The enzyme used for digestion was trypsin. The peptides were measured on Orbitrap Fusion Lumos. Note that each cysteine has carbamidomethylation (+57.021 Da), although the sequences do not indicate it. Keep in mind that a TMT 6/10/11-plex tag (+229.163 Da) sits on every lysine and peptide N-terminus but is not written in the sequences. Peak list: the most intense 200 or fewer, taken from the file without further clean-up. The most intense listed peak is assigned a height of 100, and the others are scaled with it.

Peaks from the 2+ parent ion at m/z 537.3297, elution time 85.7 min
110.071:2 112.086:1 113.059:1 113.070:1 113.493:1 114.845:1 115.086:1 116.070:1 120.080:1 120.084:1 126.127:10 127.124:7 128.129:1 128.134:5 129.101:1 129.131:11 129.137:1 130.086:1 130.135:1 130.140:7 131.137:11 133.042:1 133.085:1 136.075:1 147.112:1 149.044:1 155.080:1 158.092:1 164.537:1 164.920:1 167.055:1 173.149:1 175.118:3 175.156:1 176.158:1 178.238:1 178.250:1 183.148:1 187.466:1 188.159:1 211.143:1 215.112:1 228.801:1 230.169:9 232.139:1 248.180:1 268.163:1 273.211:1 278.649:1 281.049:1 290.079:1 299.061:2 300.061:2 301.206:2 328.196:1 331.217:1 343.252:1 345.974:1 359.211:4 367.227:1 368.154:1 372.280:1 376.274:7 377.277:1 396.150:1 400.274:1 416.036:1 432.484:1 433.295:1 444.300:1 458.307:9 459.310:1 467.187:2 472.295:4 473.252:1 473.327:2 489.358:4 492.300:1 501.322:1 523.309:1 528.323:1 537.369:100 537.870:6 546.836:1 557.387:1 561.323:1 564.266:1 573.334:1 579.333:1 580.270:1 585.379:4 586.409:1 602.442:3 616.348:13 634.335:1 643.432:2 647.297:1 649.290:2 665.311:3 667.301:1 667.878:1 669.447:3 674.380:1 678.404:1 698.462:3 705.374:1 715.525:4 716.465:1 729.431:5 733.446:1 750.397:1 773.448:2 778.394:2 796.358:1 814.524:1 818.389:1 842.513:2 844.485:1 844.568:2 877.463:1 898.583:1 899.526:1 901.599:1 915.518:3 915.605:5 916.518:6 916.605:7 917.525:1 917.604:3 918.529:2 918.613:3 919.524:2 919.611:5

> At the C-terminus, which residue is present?
Arginine (R).

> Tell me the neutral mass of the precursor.
Taking the proton mass 1.00728 off the m/z and then multiplying by 2 gives 1072.645 Da.

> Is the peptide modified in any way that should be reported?
No, there is none to report.

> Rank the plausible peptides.
AVTDLLGR
ID confidence: 99%
Next best: nothing close

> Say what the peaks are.
imm(R-NH3) 112.086 | reporter ion 126.127 | reporter ion 127.124 | reporter ion 128.129 | reporter ion 128.134 | reporter ion 129.131 | reporter ion 129.137 | reporter ion 130.135 | reporter ion 130.140 | reporter ion 131.137 | y1-NH3 158.092 | y1 175.118 | y2-NH3 215.112 | whole tag 230.169 | y2 232.139 | a1 273.211 | b1 301.206 | y3-NH3 328.196 | a2 372.280 | b2 400.274 | y4 458.307 | y4 M+1 459.310 | a3 473.327 | b3 501.322 | prec-H2O²⁺ 528.323 | y5 573.334 | b4 616.348 | y6 674.380 | b5 729.431 | y7 773.448 | a6 814.524 | b6 842.513